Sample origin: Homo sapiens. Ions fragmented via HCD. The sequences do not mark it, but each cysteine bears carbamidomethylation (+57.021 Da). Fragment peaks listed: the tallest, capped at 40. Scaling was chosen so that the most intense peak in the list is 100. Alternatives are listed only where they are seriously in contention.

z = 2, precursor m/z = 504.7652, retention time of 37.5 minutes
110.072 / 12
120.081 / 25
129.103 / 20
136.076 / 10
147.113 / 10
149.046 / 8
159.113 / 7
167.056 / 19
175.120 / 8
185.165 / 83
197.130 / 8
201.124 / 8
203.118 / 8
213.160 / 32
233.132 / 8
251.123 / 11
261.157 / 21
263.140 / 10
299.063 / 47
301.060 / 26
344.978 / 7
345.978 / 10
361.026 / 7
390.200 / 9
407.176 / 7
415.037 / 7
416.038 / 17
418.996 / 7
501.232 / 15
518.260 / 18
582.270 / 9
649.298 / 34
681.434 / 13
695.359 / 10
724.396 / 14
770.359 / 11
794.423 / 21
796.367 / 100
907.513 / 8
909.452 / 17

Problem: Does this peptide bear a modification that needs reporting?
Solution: No, none.

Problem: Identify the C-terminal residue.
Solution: Lysine, i.e. K.

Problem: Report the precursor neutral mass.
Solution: 1007.516 Da, obtained as 2 × (m/z − 1.00728).

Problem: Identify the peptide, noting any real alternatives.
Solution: VLFMQENK - 99%

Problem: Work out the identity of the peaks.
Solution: 796.367 -> y6, 185.165 -> a2, 649.298 -> y5, 213.160 -> b2, 120.081 -> imm(F), 261.157 -> y2, 129.103 -> y1-18, 518.260 -> y4, 909.452 -> y7, 501.232 -> y4-17, 251.123 -> y4-17(2+), 147.113 -> y1, 390.200 -> y3, 407.176 -> internal-FMQ

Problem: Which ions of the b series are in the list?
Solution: b2.

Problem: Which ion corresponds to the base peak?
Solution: The peak at m/z 796.367 comes from y6, that is, the last 6 residues (FMQENK), charge 1+.